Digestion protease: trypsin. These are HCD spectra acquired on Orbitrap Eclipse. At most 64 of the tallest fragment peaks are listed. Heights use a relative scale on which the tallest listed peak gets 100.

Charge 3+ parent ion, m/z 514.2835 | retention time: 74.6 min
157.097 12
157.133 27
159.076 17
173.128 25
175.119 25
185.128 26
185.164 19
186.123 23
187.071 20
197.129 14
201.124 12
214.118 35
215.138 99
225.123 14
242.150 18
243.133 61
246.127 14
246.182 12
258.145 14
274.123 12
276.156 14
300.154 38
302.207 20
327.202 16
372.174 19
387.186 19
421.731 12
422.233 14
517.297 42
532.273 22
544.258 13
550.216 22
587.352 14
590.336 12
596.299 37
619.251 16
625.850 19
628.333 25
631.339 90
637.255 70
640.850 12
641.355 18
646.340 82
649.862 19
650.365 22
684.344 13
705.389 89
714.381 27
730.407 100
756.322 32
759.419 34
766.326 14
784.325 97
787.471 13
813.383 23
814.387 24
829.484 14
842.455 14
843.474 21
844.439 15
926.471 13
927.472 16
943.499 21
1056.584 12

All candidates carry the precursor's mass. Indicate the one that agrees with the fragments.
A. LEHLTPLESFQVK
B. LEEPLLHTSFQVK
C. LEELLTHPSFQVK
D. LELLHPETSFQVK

Option C.

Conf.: 99%
Labelled peaks:
ion	m/z
y2	246.182
y6	705.389
y7	842.455
y7++	421.731
y8	943.499
y9	1056.584
y11++	649.862
y12++	714.381
b2	243.133
b3	372.174
y5-H2O	590.336
y8-NH3	926.471
y11-H2O++	640.850
y11-NH3++	641.355
b2-H2O	225.123
a2	215.138
y11++ iso1	650.365
Probably mixed in: DRYDSFIELQEK, charge 3, m/z 514.92; its peaks: y2 276.156, y4 517.297, b5 637.255, y5 646.340, b6 784.325